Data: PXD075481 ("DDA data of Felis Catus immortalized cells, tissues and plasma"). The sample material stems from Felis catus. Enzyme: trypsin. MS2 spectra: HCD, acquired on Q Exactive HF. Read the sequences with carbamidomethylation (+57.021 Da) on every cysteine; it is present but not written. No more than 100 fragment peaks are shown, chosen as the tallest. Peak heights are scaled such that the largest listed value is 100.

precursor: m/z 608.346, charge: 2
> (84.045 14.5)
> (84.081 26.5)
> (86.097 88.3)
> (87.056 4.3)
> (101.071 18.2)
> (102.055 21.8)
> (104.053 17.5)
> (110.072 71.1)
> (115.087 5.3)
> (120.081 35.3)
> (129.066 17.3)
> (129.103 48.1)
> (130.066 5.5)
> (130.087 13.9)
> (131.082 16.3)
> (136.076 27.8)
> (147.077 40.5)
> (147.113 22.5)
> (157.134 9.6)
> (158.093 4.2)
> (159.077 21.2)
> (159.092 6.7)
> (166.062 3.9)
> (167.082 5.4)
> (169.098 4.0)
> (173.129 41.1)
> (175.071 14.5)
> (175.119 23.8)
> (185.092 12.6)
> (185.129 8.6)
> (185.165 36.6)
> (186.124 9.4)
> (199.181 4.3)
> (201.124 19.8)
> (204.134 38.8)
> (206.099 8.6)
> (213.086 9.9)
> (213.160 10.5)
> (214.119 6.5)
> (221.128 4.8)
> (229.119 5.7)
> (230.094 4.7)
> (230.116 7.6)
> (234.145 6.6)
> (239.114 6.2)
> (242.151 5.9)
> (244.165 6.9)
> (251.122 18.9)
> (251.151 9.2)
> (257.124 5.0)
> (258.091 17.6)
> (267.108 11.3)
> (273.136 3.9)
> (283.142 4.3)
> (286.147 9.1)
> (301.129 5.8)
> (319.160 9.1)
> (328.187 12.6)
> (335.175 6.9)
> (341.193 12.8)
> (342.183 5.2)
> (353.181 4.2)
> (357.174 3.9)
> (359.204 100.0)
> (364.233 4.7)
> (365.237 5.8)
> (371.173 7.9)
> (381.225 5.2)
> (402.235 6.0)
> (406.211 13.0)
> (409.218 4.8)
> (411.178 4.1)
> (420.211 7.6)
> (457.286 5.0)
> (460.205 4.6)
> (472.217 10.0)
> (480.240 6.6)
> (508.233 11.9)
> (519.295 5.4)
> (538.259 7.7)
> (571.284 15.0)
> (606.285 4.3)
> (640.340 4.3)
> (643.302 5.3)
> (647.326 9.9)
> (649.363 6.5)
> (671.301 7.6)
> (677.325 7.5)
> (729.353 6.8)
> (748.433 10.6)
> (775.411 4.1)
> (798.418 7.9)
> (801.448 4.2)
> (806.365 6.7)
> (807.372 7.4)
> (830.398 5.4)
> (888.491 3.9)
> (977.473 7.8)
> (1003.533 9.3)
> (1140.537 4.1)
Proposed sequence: VLDLQQIAGMK
Certainty: very likely, 95%
Chemical formula: C53H94N14O16S; Matched intensity: 26%; Bonds covered: 7 of 10; Species: Felis catus; Measured neutral mass: 1214.677 Da
Annotated peaks:
86.097 Imm-L/I
129.103 y1-H2O
185.165 a2
84.081 Imm-K-NH3
147.113 y1
101.071 Imm-Q
104.053 Imm-M
84.045 Imm-Q-NH3
130.087 y1-NH3
406.211 y4
328.187 b3
213.160 b2
335.175 y3
519.295 y5
775.411 y7
888.491 y8